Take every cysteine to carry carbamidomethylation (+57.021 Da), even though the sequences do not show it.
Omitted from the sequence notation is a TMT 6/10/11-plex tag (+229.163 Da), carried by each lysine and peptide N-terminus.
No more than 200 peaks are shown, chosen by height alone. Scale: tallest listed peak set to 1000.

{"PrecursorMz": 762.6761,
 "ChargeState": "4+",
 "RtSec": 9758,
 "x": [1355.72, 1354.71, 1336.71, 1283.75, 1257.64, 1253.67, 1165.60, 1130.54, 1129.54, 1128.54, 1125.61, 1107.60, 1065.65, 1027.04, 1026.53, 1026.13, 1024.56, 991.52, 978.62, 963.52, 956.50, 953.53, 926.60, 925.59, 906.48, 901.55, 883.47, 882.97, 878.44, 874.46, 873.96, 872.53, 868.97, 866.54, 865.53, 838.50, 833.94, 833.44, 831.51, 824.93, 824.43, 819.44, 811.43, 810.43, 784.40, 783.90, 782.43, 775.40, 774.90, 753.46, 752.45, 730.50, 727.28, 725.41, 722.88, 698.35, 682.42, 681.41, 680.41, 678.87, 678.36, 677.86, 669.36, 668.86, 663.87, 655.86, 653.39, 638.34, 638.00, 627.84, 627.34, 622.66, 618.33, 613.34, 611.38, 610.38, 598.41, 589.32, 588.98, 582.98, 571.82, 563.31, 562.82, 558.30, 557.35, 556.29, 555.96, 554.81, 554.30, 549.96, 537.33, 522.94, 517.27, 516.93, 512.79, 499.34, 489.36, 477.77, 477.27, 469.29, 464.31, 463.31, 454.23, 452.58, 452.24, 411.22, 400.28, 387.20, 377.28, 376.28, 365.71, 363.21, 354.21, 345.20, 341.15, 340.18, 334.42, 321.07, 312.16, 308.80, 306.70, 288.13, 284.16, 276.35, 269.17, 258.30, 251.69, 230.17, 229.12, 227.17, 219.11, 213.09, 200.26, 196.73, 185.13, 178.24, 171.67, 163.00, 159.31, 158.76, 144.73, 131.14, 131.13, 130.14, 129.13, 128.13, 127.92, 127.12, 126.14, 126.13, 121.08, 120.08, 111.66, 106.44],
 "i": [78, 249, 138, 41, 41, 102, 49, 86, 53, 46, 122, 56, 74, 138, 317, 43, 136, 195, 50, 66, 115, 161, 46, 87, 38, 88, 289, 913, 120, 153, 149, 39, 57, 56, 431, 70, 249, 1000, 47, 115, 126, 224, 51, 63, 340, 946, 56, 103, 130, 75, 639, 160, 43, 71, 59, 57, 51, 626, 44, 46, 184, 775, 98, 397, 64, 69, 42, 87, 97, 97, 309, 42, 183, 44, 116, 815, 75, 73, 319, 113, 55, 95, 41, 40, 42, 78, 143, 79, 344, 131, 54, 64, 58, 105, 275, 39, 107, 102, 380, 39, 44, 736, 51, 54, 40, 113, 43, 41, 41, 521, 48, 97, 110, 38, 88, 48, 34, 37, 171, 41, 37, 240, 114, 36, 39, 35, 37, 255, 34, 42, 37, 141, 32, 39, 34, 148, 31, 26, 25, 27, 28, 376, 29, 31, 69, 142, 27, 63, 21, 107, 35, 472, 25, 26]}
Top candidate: GIHSTIDATQTPDVVFASILAAFSK (0.99)
Mass error: +0.3 ppm
Share of listed intensity explained: 76%
Backbone bonds with an ion: 21 of 24
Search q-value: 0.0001
Source protein: Adenylate kinase 2, mitochondrial (AK2, A0ABI8AP21)
Measured neutral mass: 3046.675 Da
Fragment ions: 120.08 -> Imm-F, 121.08 -> Imm-F M+1, 126.13 -> reporter, 126.14 -> reporter, 127.12 -> reporter, 128.13 -> reporter, 129.13 -> reporter, 130.14 -> reporter, 131.13 -> reporter, 131.14 -> reporter, 185.13 -> internal-LA, 213.09 -> internal-PD, 219.11 -> internal-FA, 227.17 -> internal-IL, 229.12 -> internal-ID, 230.17 -> whole tag, 269.17 -> b3^2, 312.16 -> internal-PDV, 354.21 -> b5-18^2, 363.21 -> b5^2, 376.28 -> y1, 377.28 -> y1 M+1, 400.28 -> b2, 411.22 -> internal-PDVV, 463.31 -> y2, 464.31 -> y2 M+1, 477.27 -> b7^2, 477.77 -> b7^2 M+1, 512.79 -> b8^2, 537.33 -> b3, 554.30 -> b9-18^2, 554.81 -> b9-18^2 M+1, 558.30 -> internal-PDVVF, 563.31 -> b9^2, 610.38 -> y3, 611.38 -> y3 M+1, 618.33 -> b10-18^2, 627.34 -> b10^2, 627.84 -> b10^2 M+1, 668.86 -> b11-18^2, 669.36 -> b11-18^2 M+1, 677.86 -> b11^2, 678.36 -> b11^2 M+1, 678.87 -> b11^2 M+2, 681.41 -> y4, 682.42 -> y4 M+1, 725.41 -> b5, 752.45 -> y5, 753.46 -> y5 M+1, 774.90 -> b13-18^2, 775.40 -> b13-18^2 M+1, 783.90 -> b13^2, 784.40 -> b13^2 M+1, 824.43 -> b14-18^2, 824.93 -> b14-18^2 M+1, 833.44 -> b14^2, 833.94 -> b14^2 M+1, 838.50 -> b6, 865.53 -> y6, 866.54 -> y6 M+1, 873.96 -> b15-18^2, 874.46 -> b15-18^2 M+1, 882.97 -> b15^2, 883.47 -> b15^2 M+1, 953.53 -> b7, 956.50 -> b16^2, 978.62 -> y7, 1024.56 -> b8, 1026.53 -> b18-18^2, 1027.04 -> b18-18^2 M+1, 1065.65 -> y8, 1107.60 -> b9-18, 1125.61 -> b9, 1253.67 -> b10, 1283.75 -> y10, 1336.71 -> b24^2, 1354.71 -> b11, 1355.72 -> b11 M+1

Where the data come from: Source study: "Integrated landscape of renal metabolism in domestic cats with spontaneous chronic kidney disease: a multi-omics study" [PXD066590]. Sample from Felis catus. Recorded for this sample: material: kidney medulla. Protease for the digest: trypsin. The instrument in this experiment was Orbitrap Fusion Lumos.